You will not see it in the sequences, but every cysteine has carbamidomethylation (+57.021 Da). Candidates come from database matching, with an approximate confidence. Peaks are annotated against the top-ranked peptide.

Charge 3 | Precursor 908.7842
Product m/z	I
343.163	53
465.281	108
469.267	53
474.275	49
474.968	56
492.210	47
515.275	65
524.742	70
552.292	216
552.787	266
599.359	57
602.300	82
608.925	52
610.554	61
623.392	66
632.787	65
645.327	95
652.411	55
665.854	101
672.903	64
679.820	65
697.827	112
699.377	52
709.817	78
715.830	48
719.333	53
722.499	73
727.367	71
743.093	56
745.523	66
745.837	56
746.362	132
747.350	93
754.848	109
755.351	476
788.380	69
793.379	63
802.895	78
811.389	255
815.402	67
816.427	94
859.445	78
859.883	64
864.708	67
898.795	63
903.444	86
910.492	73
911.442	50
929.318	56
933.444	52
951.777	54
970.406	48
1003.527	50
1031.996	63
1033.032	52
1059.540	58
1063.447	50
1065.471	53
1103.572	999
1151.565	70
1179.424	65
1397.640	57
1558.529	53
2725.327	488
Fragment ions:
int DIN: 343.16
b10-NH3++: 524.74
y11++: 552.29
b5: 602.30
y7: 645.33
y13++: 665.85
b13++: 697.83
b14-H2O++: 745.84
y8: 746.36
b14++: 754.85
b15++: 811.39
y9: 859.45
b17++: 933.44
b19-NH3++: 1032.00
b10: 1065.47
y11: 1103.57
Peptide call: AKCELSSTTSTDINLPFITADASGPK (confidence 90%)
Molecular formula: C116H190N30O43S; Theoretical neutral mass: 2723.3324 Da; Intensity explained: 38%; Bonds covered: 8 of 25; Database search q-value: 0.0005; Species: Chlamydomonas reinhardtii; Precursor neutral mass: 2723.331 Da; Residues the ladder does not order: A1-L5, S6-S10, T11-I13, P16-F17, A20-K26

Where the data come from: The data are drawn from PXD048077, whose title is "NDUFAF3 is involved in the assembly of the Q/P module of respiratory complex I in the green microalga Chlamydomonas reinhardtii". Sample source (organism): Chlamydomonas reinhardtii. Experimental condition: material: purified mitochondria; extract: immunoprecipitation eluate. The protease here was trypsin. The mass spectrometer was Q Exactive.